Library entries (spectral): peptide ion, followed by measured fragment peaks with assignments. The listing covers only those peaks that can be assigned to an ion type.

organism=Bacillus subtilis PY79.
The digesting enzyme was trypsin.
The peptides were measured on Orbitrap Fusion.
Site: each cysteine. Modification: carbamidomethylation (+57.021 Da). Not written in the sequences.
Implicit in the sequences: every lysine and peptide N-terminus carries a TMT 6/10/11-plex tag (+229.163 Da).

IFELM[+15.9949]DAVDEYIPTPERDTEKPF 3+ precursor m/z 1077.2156
[120.08,6] [F immonium] [136.08,14] [Y immonium] [230.17,100] [tag ion] [245.08,5] [internal DE] [263.07,5] [internal M[+15.9949]D] [263.14,5] [y2] [277.12,7] [internal FE] [315.26,35] [a1]
[343.26,36] [b1] [455.32,4] [internal KP] [462.33,9] [a2] [490.32,22] [b2] [591.37,15] [a3] [619.37,53] [b3] [704.46,9] [a4] [732.45,32] [b4]
[815.49,7] [b5-64] [850.49,9] [y5] [879.49,7] [b5] [930.51,36] [b6-64] [965.51,5] [y6] [994.51,15] [b6] [1001.55,23] [b7-64] [1065.55,8] [b7]
[1100.62,6] [b8-64] [1121.62,9] [y7] [1215.64,14] [b9-64] [1330.68,6] [y9-17] [1344.69,10] [b10-64] [1347.71,15] [y9] [1431.74,4] [y10-17] [1507.76,4] [b11-64]
[1528.78,6] [y11-17] [1545.81,49] [y11] [1658.90,6] [y12] [1821.96,6] [y13] [1951.00,27] [y14] [2165.11,5] [y16] [2236.14,15] [y17] [2434.19,5] [y19-64]
Posterior probability: 99%